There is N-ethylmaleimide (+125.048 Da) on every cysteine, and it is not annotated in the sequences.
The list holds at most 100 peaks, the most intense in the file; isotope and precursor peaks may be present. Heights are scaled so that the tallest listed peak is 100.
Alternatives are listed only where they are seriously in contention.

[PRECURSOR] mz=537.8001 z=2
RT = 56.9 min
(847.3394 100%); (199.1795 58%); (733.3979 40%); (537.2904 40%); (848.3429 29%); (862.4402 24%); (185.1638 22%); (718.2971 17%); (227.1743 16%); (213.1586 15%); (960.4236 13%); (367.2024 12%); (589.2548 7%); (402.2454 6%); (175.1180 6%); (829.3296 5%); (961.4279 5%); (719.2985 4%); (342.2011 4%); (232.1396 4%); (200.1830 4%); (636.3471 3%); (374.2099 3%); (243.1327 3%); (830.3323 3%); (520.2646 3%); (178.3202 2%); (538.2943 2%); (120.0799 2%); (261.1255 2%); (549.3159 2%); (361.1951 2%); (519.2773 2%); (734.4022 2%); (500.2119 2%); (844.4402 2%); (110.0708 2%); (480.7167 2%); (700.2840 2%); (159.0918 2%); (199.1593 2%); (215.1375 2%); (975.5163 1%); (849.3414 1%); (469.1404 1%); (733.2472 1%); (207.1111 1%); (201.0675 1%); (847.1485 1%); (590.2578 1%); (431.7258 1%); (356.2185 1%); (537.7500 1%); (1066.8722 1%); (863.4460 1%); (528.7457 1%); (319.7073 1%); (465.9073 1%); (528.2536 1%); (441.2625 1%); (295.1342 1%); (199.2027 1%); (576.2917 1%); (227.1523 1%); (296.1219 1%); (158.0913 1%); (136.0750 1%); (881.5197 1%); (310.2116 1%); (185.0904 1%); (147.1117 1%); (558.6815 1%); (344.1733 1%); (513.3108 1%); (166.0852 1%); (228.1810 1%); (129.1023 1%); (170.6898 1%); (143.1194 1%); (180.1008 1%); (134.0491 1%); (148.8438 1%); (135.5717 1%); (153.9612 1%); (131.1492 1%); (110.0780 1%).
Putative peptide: VIEPSFGIGR
Estimated confidence: 99%
Molecular formula: C49H79N13O14 | Bond coverage: 8 of 9 | Observed mass: 1073.586 Da | Termini: one end was not made by the enzyme
Marked peaks:
ion	m/z
immonium F	120.08
y1-NH3	158.09
y1	175.12
a2	185.16
b2	213.16
y2	232.14
b3	342.20
y7²⁺	367.20
y4	402.25
y8²⁺	431.73
y5	549.32
y6	636.35
y7	733.40
y7 isotope	734.40
y8-H2O	844.44
y8	862.44
y8 isotope	863.45
y9	975.52

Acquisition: Species in the dataset: Yarrowia lipolytica and Rhodotorula toruloides. Recorded for this sample: strain: IFO0880; material: cells; method: label-free data-dependent acquisition, Orbitrap Fusion Lumos. Proteolytic enzyme: trypsin. Fragmentation mode: HCD.